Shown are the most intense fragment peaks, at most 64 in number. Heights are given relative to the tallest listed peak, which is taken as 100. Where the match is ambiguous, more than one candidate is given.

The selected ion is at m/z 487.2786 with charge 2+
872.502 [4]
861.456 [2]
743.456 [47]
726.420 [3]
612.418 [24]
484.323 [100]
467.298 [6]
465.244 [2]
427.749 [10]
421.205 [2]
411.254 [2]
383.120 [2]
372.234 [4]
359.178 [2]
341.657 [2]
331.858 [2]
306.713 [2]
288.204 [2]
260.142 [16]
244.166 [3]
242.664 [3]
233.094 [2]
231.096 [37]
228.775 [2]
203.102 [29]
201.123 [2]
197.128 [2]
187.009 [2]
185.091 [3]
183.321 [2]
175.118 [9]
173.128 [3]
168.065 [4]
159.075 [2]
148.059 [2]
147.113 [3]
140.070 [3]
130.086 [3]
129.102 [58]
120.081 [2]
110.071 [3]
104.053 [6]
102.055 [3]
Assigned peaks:
- 175.118: y1 +R
- 288.204: y2 +L
- 484.323: y4 +PV
- 242.664: y4++
- 612.418: y5 +K
- 306.713: y5++
- 743.456: y6 +M
- 372.234: y6++
- 872.502: y7 +E
- 231.096: b2 +TE
- 467.298: y4-NH3
- 427.749: y7-H2O++
- 203.102: a2
- 197.128: internal PV
- 260.142: internal MK
- 102.055: imm(E)
- 104.053: imm(M)
Ranking:
1. TEMKPVLR: 99%
PTMs: none
Elemental formula: C42H76N12O12S
Monoisotopic mass: 972.5426 Da
Explained intensity: 73%
Cleavages seen: 6 of 7
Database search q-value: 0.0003
Source protein: Aspartate dehydrogenase (GXM18_07715, A0ABX6J917)
Residues: 16-23
Neutral mass: 972.543 Da
Stretches of unproven order: P5-V6

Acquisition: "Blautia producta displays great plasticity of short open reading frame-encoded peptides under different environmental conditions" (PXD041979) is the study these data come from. organism=Blautia producta ATCC 27340 = DSM 2950. Sample conditions: strain: DSM 2950; genome: CP039126; material: cells; time: exponential phase; medium: YCFA; extract: low-molecular-weight fraction, basic depletion (ACN/TEAB). Proteolytic enzyme: trypsin. MS2 fragmentation method: HCD.